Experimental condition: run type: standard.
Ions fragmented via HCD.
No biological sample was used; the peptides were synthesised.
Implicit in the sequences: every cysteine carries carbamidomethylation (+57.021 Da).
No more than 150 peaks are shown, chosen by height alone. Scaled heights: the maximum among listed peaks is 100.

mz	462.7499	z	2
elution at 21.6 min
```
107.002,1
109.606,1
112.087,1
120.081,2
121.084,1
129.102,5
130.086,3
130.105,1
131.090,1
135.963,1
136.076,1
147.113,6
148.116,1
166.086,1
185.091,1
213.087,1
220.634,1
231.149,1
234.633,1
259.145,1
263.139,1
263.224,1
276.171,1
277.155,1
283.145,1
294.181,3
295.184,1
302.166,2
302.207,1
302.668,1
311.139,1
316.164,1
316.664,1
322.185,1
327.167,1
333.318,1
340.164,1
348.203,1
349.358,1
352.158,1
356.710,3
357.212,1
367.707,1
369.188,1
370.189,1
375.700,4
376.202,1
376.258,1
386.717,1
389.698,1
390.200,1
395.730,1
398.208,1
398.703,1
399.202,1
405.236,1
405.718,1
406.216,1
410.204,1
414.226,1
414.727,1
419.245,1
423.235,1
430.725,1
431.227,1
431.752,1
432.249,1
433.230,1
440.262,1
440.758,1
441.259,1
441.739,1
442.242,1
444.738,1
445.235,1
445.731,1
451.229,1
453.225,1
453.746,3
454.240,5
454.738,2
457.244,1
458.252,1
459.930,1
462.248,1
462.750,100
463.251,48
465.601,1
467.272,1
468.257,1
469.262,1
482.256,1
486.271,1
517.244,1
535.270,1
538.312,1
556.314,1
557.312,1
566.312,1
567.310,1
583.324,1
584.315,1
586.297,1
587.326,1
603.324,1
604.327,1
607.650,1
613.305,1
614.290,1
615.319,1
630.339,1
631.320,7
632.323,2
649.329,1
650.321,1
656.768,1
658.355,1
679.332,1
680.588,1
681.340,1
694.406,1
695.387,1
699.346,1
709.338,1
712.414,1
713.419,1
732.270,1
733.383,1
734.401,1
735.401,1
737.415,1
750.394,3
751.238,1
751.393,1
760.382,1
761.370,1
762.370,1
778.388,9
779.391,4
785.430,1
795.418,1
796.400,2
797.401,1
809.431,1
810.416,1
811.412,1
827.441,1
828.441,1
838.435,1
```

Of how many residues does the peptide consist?
A total of 7 residues.

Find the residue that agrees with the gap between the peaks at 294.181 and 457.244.
The residue matching the gap of 163.063 is tyrosine (Y), residue mass 163.063.

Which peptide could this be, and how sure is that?
PDRVYFK, 99%

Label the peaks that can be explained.
462.750	prec^2
463.251	prec^2 iso1
778.388	b(6)
631.320	b(5)
147.113	y(1)
129.102	y(1)-H2O
454.240	prec-NH3^2
779.391	b(6) iso1
750.394	a(6)
130.086	y(1)-NH3
294.181	y(2)
453.746	prec-H2O^2
356.710	y(5)^2
120.081	immonium F
632.323	b(5) iso1
454.738	prec-NH3^2 iso1
316.164	b(5)^2
827.441	y(6)
468.257	b(4)
603.324	a(5)
751.393	a(6) iso1
369.188	b(3)
357.212	y(5)^2 iso1
712.414	y(5)
389.698	b(6)^2
213.087	b(2)
457.244	y(3)
276.171	y(2)-H2O
828.441	y(6) iso1
295.184	y(2) iso1
440.262	a(4)
810.416	y(6)-NH3
316.664	b(5)^2 iso1
414.226	y(6)^2
713.419	y(5) iso1
604.327	a(5) iso1
556.314	y(4)
390.200	b(6)^2 iso1
566.312	int(RVYF)
809.431	y(6)-H2O
136.076	immonium Y
469.262	b(4) iso1
148.116	y(1) iso1
614.290	b(5)-NH3
130.105	y(1)-H2O iso1
458.252	y(3) iso1
283.145	int(YF-CO)
451.229	b(4)-NH3
352.158	b(3)-NH3
185.091	a(2)
414.727	y(6)^2 iso1
811.412	y(6)-NH3 iso1
370.189	b(3) iso1
121.084	immonium F iso1
131.090	y(1)-NH3 iso1
695.387	y(5)-NH3
311.139	int(YF)
277.155	y(2)-NH3
263.139	int(VY)
760.382	b(6)-H2O
613.305	b(5)-H2O
234.633	b(4)^2
112.087	immonium R-NH3